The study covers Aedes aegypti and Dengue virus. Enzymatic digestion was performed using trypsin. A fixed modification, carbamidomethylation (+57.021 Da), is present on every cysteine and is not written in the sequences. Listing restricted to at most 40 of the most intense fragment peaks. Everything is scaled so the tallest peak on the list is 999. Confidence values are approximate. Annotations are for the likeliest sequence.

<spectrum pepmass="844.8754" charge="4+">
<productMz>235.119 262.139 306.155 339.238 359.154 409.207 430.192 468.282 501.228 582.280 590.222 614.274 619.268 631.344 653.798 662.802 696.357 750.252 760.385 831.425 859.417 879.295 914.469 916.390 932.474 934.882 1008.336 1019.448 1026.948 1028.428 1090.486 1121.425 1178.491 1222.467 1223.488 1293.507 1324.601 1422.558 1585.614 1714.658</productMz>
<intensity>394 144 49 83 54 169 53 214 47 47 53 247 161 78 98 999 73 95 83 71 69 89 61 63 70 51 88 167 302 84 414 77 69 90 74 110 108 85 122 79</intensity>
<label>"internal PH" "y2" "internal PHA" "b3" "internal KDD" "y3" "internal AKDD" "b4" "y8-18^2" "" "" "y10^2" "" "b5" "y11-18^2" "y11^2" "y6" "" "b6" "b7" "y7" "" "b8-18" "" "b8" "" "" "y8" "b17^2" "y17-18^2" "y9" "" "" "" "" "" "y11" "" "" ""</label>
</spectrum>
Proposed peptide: [Delta:H(2)C(2)]-LAKEYEATLEECCAKDDPHACYSTVFDK
Probability: 0.90
PTMs: an acetaldehyde adduct on the N-terminus
Monoisotopic mass: 3375.4734 Da
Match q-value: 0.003
Source protein: Albumin (ALB, P02769)